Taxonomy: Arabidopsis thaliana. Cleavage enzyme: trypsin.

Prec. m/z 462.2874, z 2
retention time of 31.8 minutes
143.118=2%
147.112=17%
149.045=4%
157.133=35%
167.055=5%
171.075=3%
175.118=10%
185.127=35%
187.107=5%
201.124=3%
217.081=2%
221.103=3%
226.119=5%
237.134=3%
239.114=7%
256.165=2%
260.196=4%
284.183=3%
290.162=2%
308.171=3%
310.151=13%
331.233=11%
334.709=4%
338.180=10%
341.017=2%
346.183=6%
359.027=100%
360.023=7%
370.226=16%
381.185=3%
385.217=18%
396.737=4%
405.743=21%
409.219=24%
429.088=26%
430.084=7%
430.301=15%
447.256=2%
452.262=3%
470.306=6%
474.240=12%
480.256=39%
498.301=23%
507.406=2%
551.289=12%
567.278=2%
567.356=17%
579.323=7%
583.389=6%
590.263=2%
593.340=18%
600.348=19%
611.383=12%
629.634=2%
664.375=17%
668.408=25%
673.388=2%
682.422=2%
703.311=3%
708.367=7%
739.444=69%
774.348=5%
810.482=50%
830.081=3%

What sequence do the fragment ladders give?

Precursor at m/z 462.2874 and 2+, hence neutral mass 922.560 Da.

y series | from C-terminus | start H2O + H+ (19.018):
y1 147.112: +128.094 = K
y2 260.196: +113.084 = L/I
y3 331.233: +71.037 = A
y4 430.301: +99.068 = V
y5 567.356: +137.055 = H
y6 668.408: +101.052 = T
y7 739.444: +71.036 = A
y8 810.482: +71.038 = A
Remaining mass between the last y ion and MH+: 113.09 = L/I

The b series is read from the N-terminus and starts from a proton (1.007):
b2 185.127: +184.120 = possibly A + L/I (order not shown)
b3 256.165: +71.038 = A
b 593.340: +337.175 = a stretch that the mass alone does not identify
b 664.375: +71.035 = A
End of the b ladder to MH+ - H2O: 241.18 = possibly K + L/I (order not shown)

The matched peptide is LAATHVALK, calculated mass 922.560 Da. Note that the steps do not separate L from I.

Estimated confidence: 99%
Marked peaks:
739.44 y7
810.48 y8
185.13 b2
157.13 a2
668.41 y6
409.22 int(ATHV)
405.74 y8++
593.34 b6
567.36 y5
664.38 b7
147.11 y1
370.23 y7++
430.30 y4
310.15 int(ATH)
331.23 y3
338.18 int(THV)
239.11 int(TH)
396.74 y8-H2O++
260.20 y2
334.71 y6++
381.19 int(AATH)
237.13 int(HV)
308.17 int(HVA)
284.18 y5++
221.10 int(TH-H2O)
256.17 b3